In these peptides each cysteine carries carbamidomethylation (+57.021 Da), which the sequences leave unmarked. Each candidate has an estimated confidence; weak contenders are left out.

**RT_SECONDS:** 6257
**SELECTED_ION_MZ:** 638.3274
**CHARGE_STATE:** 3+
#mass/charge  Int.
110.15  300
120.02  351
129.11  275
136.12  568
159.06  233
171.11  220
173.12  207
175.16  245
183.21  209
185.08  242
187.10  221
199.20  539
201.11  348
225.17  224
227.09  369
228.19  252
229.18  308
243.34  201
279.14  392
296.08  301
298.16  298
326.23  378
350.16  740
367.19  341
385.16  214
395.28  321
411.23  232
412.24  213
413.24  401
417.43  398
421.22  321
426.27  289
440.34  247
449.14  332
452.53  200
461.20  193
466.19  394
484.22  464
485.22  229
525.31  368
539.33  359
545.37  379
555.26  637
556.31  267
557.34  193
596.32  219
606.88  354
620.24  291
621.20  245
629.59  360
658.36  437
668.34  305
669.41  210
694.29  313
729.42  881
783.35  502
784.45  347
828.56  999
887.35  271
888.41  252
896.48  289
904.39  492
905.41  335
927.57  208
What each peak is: y3 +HVA at 326.23; y4 +S at 413.24; y5 +A at 484.22; y6 +A at 555.26; y7 +I at 668.34; y8 +D at 783.35; y9 +L at 896.48; y9^2+ at 449.14; b2 +LL at 227.09; b8 at 904.39; b4-NH3 at 411.23; b8-NH3 at 887.35; a2 at 199.20; y2-H2O or b3^2+ at 171.11; immonium H at 110.15; y6 M+1 at 556.31; b8 M+1 at 905.41
Likeliest peptide: LLNSEEM[Oxidation]ALLDIAASHVA (99%)
Elemental formula: C82H137N21O29S
Explained intensity: 29%
Bonds covered: 9 of 17
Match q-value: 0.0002
Residues whose order the peaks leave open: N3-A8, H16-A18

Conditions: Sample details: organism: Salmonella enterica serovar Typhimurium; material: cells; medium: M9CA medium with glucose. Digestion of the proteins employed trypsin. Analysis was carried out on Orbitrap Fusion Lumos. Fragment masses are of low resolution, good to about 0.5 m/z.